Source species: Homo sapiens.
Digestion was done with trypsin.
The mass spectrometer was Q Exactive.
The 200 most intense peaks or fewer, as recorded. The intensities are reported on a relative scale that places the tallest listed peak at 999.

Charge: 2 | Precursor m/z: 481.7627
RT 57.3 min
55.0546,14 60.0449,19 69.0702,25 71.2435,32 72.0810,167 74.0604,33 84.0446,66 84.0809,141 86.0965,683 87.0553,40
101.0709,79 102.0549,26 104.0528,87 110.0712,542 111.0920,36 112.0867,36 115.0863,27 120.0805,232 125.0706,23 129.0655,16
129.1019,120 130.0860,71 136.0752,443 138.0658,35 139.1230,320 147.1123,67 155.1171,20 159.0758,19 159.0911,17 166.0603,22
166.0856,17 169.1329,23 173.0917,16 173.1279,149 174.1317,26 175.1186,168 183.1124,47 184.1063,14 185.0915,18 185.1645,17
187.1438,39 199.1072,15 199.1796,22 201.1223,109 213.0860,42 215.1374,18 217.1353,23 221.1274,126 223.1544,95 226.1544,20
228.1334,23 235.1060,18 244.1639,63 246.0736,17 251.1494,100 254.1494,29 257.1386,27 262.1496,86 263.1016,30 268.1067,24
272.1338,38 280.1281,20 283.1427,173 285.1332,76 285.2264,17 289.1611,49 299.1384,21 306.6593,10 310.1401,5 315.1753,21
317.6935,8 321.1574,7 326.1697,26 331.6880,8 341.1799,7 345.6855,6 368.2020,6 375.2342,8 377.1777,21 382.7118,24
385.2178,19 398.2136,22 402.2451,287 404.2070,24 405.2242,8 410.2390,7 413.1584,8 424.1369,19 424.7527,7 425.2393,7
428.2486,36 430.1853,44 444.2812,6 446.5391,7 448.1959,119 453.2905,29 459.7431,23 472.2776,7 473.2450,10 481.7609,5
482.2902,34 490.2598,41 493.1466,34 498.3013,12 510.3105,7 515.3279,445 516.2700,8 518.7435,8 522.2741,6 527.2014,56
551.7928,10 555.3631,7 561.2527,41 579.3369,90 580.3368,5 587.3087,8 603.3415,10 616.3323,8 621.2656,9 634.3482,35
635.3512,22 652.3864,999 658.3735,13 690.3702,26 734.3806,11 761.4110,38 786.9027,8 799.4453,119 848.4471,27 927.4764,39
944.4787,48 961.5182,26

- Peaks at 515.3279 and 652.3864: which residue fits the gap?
  The spacing comes out at 137.0585. That corresponds to histidine (H), residue mass 137.0589.

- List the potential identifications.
  YFHLINR (confidence 99%)

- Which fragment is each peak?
  y1 +R	175.1186
y2 +N	289.1611
y3 +I	402.2451
y4 +L	515.3279
y5 +H	652.3864
b3 +YFH	448.1959
y2-NH3	272.1338
y3-NH3	385.2178
y4-NH3	498.3013
b3-H2O	430.1853
a2	283.1427
parent-NH3++	473.2450
parent++	481.7609
int HL-CO	223.1544
int IN	228.1334
int HL	251.1494
int FH-CO	257.1386
int FH	285.1332
imm L/I	86.0965
imm N	87.0553
imm H	110.0712
imm R-NH3	112.0867
imm F	120.0805
imm Y	136.0752

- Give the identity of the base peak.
  The peak at m/z 652.3864 belongs to y5, i.e. the last 5 residues (HLINR), charge 1+.

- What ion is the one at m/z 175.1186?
  The ion at m/z 175.1186 is y1, corresponding to the last residue (R), charge 1+.